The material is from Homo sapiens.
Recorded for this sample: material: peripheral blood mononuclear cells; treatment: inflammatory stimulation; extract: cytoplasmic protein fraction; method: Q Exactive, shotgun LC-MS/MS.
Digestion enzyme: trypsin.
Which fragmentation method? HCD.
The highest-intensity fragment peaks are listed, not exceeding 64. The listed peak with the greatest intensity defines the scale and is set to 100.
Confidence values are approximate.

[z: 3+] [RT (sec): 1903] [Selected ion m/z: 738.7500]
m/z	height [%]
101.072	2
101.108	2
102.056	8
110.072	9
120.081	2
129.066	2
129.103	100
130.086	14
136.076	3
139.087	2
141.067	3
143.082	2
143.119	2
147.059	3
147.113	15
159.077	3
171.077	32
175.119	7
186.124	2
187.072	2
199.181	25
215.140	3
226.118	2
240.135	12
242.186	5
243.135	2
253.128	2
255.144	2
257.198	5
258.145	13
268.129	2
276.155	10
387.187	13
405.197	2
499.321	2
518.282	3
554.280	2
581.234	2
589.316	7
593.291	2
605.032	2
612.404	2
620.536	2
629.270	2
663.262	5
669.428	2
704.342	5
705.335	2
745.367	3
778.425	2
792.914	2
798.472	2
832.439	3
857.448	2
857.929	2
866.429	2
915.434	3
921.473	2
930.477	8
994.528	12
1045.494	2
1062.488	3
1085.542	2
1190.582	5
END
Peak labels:
147.113  y1
276.155  y2
405.197  y3
518.282  y4
589.316  y5
704.342  y6
832.439  y7
1062.488  y9
1190.582  y10
745.367  y13 2+
866.429  y15 2+
930.477  y16 2+
994.528  y17 2+
242.186  b4 2+
612.404  b5
129.103  y1-H2O
130.086  y1-NH3
258.145  y2-H2O
387.187  y3-H2O
792.914  y14-H2O 2+
857.929  y15-NH3 2+
921.473  y16-H2O 2+
199.181  a2
499.321  internal IKKE
101.108  immonium K
102.056  immonium E
Candidate sequences:
1. IIKKELGLEKDDKDAIEEK, 0.90
Monoisotopic mass: 2213.2155 Da | Cleavages seen: 14 of 18 | Protein match: Lon protease homolog, mitochondrial (LONP1, P36776) | Protein's organism: Homo sapiens | Neutral mass: 2213.228 Da | Residues the ladder does not order: G7-E9